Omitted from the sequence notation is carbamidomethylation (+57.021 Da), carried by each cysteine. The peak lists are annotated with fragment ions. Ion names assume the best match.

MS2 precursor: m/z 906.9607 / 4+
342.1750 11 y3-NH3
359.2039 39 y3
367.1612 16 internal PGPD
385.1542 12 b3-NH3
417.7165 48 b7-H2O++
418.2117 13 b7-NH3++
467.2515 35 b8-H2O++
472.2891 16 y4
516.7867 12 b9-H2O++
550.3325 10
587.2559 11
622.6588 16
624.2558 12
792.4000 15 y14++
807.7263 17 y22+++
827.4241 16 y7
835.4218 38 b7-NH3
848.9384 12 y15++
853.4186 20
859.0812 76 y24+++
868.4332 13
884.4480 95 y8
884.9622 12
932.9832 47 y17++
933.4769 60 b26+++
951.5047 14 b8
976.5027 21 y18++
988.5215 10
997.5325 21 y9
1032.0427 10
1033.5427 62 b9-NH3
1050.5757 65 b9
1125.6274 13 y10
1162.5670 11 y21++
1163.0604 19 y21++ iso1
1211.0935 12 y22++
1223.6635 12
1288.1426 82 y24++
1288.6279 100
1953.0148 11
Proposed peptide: QLCLSLHVVPGPDEQSPALAEEEKLGPEEIPSR - high, 90%
PTMs: only the fixed ones | Elemental formula: C157H254N42O54S | Monoisotopic mass: 3623.8141 Da | Precursor mass error: -0.1 ppm | Cleavages seen: 14 of 32 | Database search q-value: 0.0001 | Protein: Tryptophan--tRNA ligase, cytoplasmic (TGGT1_288360, A0A125YPX8) | Position in protein: 229-261 | Taxon: Toxoplasma gondii | Order not fixed by the main ion series: Q1-V8, P10-G11, D13-Q15, P17-A18, A20-E23, P27-E29, P31-R33

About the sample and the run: Derived from Toxoplasma gondii GT1. Toxoplasma gondii tachyzoites with the rhoptry kinase RON13 knocked down were compared with parental parasites. RON4 was immunoprecipitated and analysed by mass spectrometry to study the RON complex. The study aims to show how RON13 affects phosphorylation and invasion. For digestion, trypsin was used. For these measurements the instrument was Q Exactive Plus.